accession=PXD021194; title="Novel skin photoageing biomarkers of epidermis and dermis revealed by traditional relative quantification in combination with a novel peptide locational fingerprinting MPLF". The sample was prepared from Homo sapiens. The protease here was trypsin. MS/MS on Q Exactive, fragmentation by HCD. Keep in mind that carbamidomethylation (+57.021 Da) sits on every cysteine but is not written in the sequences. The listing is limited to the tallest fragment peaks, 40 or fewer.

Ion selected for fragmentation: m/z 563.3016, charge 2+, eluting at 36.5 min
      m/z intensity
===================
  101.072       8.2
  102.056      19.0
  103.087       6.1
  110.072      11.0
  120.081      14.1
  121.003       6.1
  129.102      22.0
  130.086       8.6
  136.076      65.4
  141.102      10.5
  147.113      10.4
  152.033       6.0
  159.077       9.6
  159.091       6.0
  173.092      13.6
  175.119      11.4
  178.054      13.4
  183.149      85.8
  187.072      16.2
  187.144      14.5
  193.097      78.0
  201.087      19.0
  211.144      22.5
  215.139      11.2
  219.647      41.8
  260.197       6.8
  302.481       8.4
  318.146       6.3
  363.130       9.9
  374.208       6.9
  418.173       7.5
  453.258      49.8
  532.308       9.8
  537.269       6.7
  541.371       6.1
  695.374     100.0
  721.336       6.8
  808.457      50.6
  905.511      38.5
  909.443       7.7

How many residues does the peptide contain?
Peptide length = 10 residues.

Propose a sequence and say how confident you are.
GYPIYNGTLK, confident

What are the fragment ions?
129.102 y1-H2O; 130.086 y1-NH3; 136.076 Imm-Y; 147.113 y1; 159.077 int. GT; 183.149 int. PI-CO; 187.144 int. TL-CO; 193.097 a2; 211.144 int. PI; 215.139 int. TL; 260.197 y2; 318.146 b3; 374.208 int. YPI; 453.258 y8++; 532.308 y5; 537.269 int. YPIY; 695.374 y6; 808.457 y7; 905.511 y8

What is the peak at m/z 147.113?
m/z 147.113 = y1; the last residue (K), charge 1+.

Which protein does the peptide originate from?
Plakophilin-1 (PKP1, Q13835), residues 100 to 109.

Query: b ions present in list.
b3.

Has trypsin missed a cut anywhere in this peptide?
Missed cleavages: none.